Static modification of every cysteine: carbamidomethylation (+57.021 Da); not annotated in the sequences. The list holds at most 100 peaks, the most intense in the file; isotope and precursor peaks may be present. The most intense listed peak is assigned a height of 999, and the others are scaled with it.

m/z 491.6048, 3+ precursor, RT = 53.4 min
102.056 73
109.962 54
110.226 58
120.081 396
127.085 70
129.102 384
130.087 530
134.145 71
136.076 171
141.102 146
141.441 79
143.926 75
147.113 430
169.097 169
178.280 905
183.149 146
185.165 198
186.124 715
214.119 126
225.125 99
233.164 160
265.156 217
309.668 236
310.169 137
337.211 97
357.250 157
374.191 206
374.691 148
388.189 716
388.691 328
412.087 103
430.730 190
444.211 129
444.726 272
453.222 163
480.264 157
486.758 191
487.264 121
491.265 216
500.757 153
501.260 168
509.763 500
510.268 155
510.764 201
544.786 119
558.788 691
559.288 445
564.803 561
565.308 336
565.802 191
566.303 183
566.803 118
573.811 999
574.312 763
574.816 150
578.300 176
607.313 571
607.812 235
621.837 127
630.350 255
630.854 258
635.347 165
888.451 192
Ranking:
1. NVIPALELVEPIK and a calcium ion in place of two protons (+37.947 Da), position not fixed by the fragments 0.40
Observed mass: 1471.793 Da
Marked peaks:
ion	m/z
y1 +K	147.113
y3 +PI	357.250
y10++	573.811
y11++ +I	630.350
b2 +NV	214.119
b8	888.451
y1-H2O	129.102
y1-NH3	130.087
y10-H2O++	564.803
y11-NH3++	621.837
a2	186.124
immonium E	102.056
y10-H2O++ iso1	565.308
y10++ iso1	574.312
y10++ iso2	574.816
y11++ iso1	630.854

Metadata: The sample is from Homo sapiens. Peptides were generated by digestion with trypsin. Spectra were acquired by HCD fragmentation; the instrument was Thermo Orbitrap Fusion Lumos Tribrid.